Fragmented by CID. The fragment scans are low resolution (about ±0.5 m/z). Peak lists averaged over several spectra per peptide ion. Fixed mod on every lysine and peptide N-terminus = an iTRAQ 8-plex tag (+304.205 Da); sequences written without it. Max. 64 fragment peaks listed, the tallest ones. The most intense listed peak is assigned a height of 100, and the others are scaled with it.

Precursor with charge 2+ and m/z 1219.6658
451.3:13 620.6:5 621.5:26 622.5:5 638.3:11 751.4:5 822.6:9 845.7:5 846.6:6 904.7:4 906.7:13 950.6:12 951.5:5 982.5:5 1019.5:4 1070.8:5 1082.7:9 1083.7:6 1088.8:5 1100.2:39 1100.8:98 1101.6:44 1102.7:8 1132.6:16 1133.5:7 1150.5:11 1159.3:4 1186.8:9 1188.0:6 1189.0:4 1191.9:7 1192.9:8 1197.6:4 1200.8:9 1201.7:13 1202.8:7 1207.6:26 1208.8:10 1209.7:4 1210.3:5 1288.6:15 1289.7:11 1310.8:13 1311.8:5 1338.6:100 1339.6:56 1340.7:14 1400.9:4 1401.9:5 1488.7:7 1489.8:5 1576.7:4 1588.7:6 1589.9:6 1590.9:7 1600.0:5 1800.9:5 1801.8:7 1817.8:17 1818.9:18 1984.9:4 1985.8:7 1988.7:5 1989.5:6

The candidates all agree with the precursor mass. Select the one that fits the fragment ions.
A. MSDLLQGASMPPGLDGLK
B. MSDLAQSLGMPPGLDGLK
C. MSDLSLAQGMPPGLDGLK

Candidate B.

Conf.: high, 99%
Assignments: y1 451.3, y3 621.5, y3 iso1 622.5, b3 638.3, b4 751.4, b5 822.6, y6 906.7, b6 950.6, b6 iso1 951.5, b7-H2O 1019.5, y8-H2O 1082.7, y8 1100.8, y8 iso1 1101.6, b8-H2O 1132.6, b8 1150.5, b9 1207.6, y10 1288.6, y10 iso1 1289.7, b10 1338.6, b10 iso1 1339.6, y11 1401.9, y12 1488.7, y12 iso1 1489.8, b13 1589.9, b13 iso1 1590.9, b15 1817.8, b15 iso1 1818.9, y17-H2O 1984.9